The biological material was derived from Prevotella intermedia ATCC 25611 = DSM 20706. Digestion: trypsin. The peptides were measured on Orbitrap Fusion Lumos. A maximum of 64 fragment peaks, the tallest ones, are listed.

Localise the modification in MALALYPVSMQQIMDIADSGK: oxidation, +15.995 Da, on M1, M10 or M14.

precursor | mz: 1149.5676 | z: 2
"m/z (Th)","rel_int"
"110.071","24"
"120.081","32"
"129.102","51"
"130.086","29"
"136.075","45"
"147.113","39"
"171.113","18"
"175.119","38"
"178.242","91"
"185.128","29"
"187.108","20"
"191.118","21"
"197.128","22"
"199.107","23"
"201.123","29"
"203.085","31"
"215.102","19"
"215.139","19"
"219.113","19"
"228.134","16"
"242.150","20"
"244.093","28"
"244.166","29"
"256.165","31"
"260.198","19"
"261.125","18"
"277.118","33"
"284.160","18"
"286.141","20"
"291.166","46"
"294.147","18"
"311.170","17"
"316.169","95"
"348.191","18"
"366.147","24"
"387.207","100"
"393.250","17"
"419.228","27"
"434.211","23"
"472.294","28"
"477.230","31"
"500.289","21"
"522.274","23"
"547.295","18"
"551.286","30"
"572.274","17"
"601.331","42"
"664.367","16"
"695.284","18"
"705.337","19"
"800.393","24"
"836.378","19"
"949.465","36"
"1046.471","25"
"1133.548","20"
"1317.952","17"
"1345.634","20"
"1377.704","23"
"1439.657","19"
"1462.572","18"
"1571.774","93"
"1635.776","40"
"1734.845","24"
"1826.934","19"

Judged by y8 at 836.378 and y9 at 949.465, the fit is to M10 and not to M14. Localization to M10 is in line with b3 at 316.169, b4 at 387.207 and y15 at 1635.776; localization to M1 is not. Site = M10; peptide = MALALYPVSM[+15.9949]QQIMDIADSGK.

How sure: near certain, 99%
Peaks accounted for: {"y1": 147.113, "y3": 291.166, "y5": 477.230, "y7": 705.337, "y8": 836.378, "y9": 949.465, "y13": 1439.657, "y15": 1635.776, "b2": 203.085, "b3": 316.169, "b4": 387.207, "b5": 500.289, "y1-H2O": 129.102, "y1-NH3": 130.086, "y2-NH3": 187.108, "y15-CH4SO": 1571.774, "y16-CH4SO": 1734.845, "a5": 472.294, "int(ALA)": 256.165, "int(PVS)": 284.160, "int(ALY)": 348.191, "imm(Y)": 136.075}